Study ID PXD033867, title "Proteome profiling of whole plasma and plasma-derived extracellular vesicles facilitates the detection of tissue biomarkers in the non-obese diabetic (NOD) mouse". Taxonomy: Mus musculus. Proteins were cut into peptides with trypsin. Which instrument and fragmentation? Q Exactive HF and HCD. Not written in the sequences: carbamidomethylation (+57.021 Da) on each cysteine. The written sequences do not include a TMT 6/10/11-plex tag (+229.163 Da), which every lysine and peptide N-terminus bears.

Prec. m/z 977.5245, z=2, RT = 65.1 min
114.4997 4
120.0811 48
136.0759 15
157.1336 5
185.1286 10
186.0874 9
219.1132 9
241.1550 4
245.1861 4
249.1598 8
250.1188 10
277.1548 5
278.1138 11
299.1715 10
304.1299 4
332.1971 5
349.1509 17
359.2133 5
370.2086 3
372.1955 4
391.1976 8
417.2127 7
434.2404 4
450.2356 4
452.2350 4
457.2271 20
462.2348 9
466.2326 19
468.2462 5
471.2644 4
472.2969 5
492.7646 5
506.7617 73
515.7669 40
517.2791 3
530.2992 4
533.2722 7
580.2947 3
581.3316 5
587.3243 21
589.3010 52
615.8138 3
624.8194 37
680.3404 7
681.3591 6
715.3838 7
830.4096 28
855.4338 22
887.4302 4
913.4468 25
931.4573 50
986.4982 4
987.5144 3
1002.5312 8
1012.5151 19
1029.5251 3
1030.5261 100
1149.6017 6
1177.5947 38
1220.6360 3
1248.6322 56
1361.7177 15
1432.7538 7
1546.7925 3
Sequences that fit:
  ELDQDTVFALANYIL [very strong]
Modified residues: only the fixed ones
Elemental formula: C87[13C]4H141N18[15N]O28
Monoisotopic mass: 1953.0298 Da
Share of listed intensity explained: 61%
Bond coverage: 13 of 14
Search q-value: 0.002
Cleavage: one end was not made by the enzyme
Residues whose order the peaks leave open: none
Peaks accounted for:
1030.5261,b7+
1248.6322,b9+
931.4573,b6+
120.0811,Imm-F
1177.5947,b8+
830.4096,b5+
913.4468,b6-H2O+
587.3243,b3+
1012.5151,b7-H2O+
349.1509,int ANY
1361.7177,b10+
136.0759,Imm-Y
278.1138,int NY
250.1188,int NY-CO
299.1715,int LAN
185.1286,int AL
462.2348,int LANY
219.1132,int FA
186.0874,int AN
1002.5312,a7+
391.1976,int NYI
249.1598,int YI-CO
1432.7538,b11+
715.3838,b4+
1149.6017,a8+
332.1971,int FAL
472.2969,b2+
359.2133,b1+
277.1548,int YI
157.1336,int AL-CO
245.1861,y2+
370.2086,int ALAN
1220.6360,a9+
1546.7925,b12+